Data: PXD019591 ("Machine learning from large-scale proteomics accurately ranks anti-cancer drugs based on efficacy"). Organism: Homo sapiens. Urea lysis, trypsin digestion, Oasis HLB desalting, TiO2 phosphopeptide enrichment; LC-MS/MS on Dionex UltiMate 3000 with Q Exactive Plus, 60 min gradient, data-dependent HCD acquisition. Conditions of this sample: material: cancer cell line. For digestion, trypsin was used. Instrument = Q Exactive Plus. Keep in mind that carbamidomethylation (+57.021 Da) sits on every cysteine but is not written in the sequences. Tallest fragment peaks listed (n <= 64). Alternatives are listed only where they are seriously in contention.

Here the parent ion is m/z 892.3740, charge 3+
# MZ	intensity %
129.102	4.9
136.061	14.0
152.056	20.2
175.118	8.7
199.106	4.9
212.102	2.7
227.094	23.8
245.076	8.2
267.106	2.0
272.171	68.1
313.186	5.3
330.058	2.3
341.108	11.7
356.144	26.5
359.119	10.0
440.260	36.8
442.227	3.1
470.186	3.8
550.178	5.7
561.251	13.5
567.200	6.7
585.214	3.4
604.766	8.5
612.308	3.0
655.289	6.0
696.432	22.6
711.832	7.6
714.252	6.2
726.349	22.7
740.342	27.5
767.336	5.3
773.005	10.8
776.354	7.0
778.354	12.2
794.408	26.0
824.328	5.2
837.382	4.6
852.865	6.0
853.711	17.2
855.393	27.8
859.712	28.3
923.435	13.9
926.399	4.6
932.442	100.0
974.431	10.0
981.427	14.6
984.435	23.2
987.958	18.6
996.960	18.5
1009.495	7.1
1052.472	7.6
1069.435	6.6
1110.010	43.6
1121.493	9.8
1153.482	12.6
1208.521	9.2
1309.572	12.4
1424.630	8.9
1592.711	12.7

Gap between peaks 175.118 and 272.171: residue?
A difference of 97.053 is observed; it matches proline (P), residue mass 97.053.

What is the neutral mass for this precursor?
That works out to 2674.100 Da: (m/z − 1.00728) × 3.

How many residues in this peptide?
24 residues long.

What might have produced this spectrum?
EDNPEEPSKEITSHEEGGGDVS[Phospho]PR
Reliability: secure

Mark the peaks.
y1 at 175.118 | NP internal at 212.102 | b2 at 245.076 | HE internal at 267.106 | y2 at 272.171 | PSK internal at 313.186 | b3-H2O at 341.108 | PEE internal at 356.144 | b3 at 359.119 | y4-H3PO4 at 440.260 | EPSK internal at 442.227 | NPEE internal at 470.186 | y11-H3PO4 2+ at 561.251 | b5-H2O at 567.200 | b5 at 585.214 | y12-H3PO4 2+ at 604.766 | y6-H3PO4 at 612.308 | y13-H3PO4 2+ at 655.289 | y14-H3PO4 2+ at 711.832 | b6 at 714.252 | y8-H3PO4 at 726.349 | y21 3+ at 773.005 | y15-H3PO4 2+ at 776.354 | y8 at 824.328 | b15-H2O 2+ at 852.865 | y9-H3PO4 at 855.393 | p-H3PO4 3+ at 859.712 | b16 2+ at 926.399 | y18-H3PO4 2+ at 932.442 | y18 2+ at 981.427 | y10-H3PO4 at 984.435 | y19-H3PO4 2+ at 996.960 | b20 2+ at 1069.435 | y21-H3PO4 2+ at 1110.010 | y11-H3PO4 at 1121.493 | b22-H3PO4 2+ at 1153.482 | y12-H3PO4 at 1208.521 | y13-H3PO4 at 1309.572